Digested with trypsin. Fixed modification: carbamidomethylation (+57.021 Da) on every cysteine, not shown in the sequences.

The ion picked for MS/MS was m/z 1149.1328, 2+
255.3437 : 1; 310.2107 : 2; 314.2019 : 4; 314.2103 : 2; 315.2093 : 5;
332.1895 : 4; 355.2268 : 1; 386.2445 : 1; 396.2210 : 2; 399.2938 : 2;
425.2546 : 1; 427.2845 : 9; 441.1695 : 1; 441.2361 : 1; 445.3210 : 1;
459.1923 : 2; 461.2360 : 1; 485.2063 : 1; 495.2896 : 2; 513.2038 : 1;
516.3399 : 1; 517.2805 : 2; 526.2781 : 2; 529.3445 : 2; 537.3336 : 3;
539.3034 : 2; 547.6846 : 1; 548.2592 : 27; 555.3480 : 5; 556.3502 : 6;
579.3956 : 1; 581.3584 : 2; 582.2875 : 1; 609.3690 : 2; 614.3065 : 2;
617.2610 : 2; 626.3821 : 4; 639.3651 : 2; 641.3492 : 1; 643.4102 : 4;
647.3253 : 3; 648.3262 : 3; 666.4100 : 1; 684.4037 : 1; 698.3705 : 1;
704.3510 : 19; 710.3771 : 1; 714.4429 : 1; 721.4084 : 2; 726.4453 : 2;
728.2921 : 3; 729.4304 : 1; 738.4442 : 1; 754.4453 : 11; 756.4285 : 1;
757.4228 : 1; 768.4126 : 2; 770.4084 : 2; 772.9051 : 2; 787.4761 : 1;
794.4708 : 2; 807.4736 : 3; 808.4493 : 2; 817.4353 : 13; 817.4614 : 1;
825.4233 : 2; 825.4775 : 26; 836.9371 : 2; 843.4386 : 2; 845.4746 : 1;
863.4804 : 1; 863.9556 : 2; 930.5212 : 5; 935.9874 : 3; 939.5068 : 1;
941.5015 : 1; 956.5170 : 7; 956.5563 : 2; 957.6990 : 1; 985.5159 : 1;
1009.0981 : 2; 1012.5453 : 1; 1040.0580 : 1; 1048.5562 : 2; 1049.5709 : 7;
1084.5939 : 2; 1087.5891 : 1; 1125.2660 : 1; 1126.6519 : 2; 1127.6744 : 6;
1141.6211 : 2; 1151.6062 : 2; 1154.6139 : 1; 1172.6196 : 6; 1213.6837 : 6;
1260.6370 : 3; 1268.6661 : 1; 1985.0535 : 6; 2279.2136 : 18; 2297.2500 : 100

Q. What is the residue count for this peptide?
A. Length: 23 residues.

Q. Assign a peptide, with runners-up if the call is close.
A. SVLLTAEELKSPVILGVSEGAGK - almost certain, 99%

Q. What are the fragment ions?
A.
y4+ 332.19
y5+ 461.24
y6+ 548.26
y7+ 647.33
y8+ 704.35
y9+ 817.44
y10+ 930.52
y12+ 1126.65
y13+ 1213.68
b8+ 843.44
b9+ 956.52
b13++ 684.40
y11-NH3+ 1012.55
b8-H2O+ 825.42
b11-NH3+ 1154.61
b16-NH3++ 817.46
internal-PVI 310.21
internal-VLLT 427.28

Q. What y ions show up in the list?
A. y4, y5, y6, y7, y8, y9, y10, y12 and y13.

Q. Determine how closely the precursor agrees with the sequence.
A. The calculated value is m/z 1149.1518, and the resulting error is -16.5 ppm.

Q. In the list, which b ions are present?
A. b8, b9 and b13.